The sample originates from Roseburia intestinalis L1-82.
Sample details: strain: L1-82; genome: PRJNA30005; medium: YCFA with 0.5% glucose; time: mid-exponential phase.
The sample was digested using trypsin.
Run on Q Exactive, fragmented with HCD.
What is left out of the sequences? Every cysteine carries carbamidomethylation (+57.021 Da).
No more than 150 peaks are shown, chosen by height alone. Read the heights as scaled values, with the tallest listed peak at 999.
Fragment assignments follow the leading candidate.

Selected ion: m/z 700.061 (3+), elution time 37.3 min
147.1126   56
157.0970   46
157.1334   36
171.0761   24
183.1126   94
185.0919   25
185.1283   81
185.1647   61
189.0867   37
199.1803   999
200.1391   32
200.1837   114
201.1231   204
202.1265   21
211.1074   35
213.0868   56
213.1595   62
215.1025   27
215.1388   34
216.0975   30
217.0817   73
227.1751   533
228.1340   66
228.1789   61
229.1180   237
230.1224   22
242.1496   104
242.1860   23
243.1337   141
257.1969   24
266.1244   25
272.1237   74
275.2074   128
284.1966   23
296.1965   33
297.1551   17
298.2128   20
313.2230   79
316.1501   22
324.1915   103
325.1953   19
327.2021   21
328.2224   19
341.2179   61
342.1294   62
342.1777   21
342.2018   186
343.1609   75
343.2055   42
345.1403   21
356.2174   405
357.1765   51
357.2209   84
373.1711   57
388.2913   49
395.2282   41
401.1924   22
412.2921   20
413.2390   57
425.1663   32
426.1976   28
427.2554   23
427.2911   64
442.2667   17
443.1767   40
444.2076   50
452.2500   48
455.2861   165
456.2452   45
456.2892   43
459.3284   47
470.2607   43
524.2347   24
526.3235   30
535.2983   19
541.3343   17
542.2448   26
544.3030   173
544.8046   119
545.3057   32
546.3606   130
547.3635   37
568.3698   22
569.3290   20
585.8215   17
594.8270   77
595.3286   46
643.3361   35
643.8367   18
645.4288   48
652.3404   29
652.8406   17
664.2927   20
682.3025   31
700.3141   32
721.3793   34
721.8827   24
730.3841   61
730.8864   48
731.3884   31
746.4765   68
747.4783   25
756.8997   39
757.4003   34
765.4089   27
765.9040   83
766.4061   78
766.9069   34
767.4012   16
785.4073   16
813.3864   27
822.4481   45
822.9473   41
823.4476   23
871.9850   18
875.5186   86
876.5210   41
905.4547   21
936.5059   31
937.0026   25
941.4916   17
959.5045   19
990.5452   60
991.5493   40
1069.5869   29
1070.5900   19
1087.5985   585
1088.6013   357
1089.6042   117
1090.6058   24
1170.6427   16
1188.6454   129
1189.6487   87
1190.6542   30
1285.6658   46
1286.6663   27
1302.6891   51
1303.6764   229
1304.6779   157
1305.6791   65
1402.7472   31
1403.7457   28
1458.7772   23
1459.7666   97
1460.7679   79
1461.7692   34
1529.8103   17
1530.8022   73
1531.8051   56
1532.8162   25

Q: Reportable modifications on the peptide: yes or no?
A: Affirmative: deamidation on N9.

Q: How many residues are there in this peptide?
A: Number of residues: 20.

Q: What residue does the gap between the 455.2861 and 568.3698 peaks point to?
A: Peak-to-peak difference 113.0837; matches leucine or isoleucine (L/I), residue mass 113.0841.

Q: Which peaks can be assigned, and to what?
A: y1 +K = 147.1126, y2 +K = 275.2074, y3 +I = 388.2913, y4 +A = 459.3284, y5 +S = 546.3606, y6 +V = 645.4288, y7 +T = 746.4765, y8 +E = 875.5186, y9 +D = 990.5452, y10 +P = 1087.5985, y10++ = 544.3030, y11 +T = 1188.6454, y11++ = 594.8270, y12 +N[Deamidated] = 1303.6764, y12++ = 652.3404, y13 +V = 1402.7472, y14 +G = 1459.7666, y14++ = 730.3841, y15 +A = 1530.8022, y15++ = 765.9040, y16++ +I = 822.4481, y17++ +V = 871.9850, y18++ +E = 936.5059, b2 +LI = 227.1751, b3 +E = 356.2174, b4 +V = 455.2861, b5 +I = 568.3698, y2-H2O = 257.1969, y10-H2O = 1069.5869, y10-H2O++ = 535.2983, y11-H2O = 1170.6427, y11-H2O++ = 585.8215, y12-H2O = 1285.6658, y12-H2O++ = 643.3361, y14-H2O++ = 721.3793, y15-H2O++ = 756.8997, a2 = 199.1803, a3 = 328.2224, a4 = 427.2911, int(GV) = 157.0970, int(IA-CO) = 157.1334, int(TV-H2O) = 183.1126, int(PD-CO) = 185.0919, int(IA) = 185.1283, int(VI-CO) = 185.1647, int(N[Deamidated]T-CO) = 189.0867, int(TV) = 201.1231, int(EV-H2O) = 211.1074, int(PD) = 213.0868, int(VI) = 213.1595, int(VN[Deamidated]) = 215.1025, int(IE-CO) = 215.1388, int(N[Deamidated]T) = 217.0817, int(AGV) = 228.1340, int(EV) = 229.1180, int(IAG) = 242.1496, int(IK) = 242.1860, int(IE) = 243.1337, int(GVN[Deamidated]) = 272.1237, int(VIA) = 284.1966, int(AIK) = 313.2230, int(VN[Deamidated]T) = 316.1501, int(IEV-H2O) = 324.1915, int(VIAG) = 341.2179, int(PDE) = 342.1294, int(IEV) = 342.2018, int(AGVN[Deamidated]) = 343.1609, int(GVN[Deamidated]T) = 373.1711, int(EVIA) = 413.2390, int(TPDE) = 443.1767, int(PDETV) = 542.2448, a2 isotope = 200.1837, int(TV) isotope = 202.1265, b2 isotope = 228.1789, int(EV) isotope = 230.1224, int(IEV-H2O) isotope = 325.1953, int(IEV) isotope = 343.2055, b3 isotope = 357.2209, b4 isotope = 456.2892, y10++ isotope = 544.8046, y10++ 2nd isotope = 545.3057, y5 isotope = 547.3635, y11++ isotope = 595.3286, y12-H2O++ isotope = 643.8367, y12++ isotope = 652.8406, y14-H2O++ isotope = 721.8827, y14++ isotope = 730.8864, y14++ 2nd isotope = 731.3884, y7 isotope = 747.4783, y15-H2O++ isotope = 757.4003, y15++ isotope = 766.4061, y15++ 2nd isotope = 766.9069, y16++ isotope = 822.9473, y16++ 2nd isotope = 823.4476, y8 isotope = 876.5210, y18++ isotope = 937.0026, y9 isotope = 991.5493, y10-H2O isotope = 1070.5900, y10 isotope = 1088.6013, y10 2nd isotope = 1089.6042, y10 3rd isotope = 1090.6058, y11 isotope = 1189.6487, y11 2nd isotope = 1190.6542, y12-H2O isotope = 1286.6663, y12 isotope = 1304.6779, y12 2nd isotope = 1305.6791, y13 isotope = 1403.7457, y14 isotope = 1460.7679, y14 2nd isotope = 1461.7692, y15 isotope = 1531.8051, y15 2nd isotope = 1532.8162

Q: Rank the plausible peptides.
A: LIEVIAGVN[Deamidated]TPDETVSAIKK
Match probability: 99%

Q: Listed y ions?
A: y1, y2, y3, y4, y5, y6, y7, y8, y9, y10, y11, y12, y13, y14, y15, y16, y17 and y18.

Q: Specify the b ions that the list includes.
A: b2, b3, b4 and b5.

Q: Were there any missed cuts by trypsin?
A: Yes; the enzyme missed 1, after K19.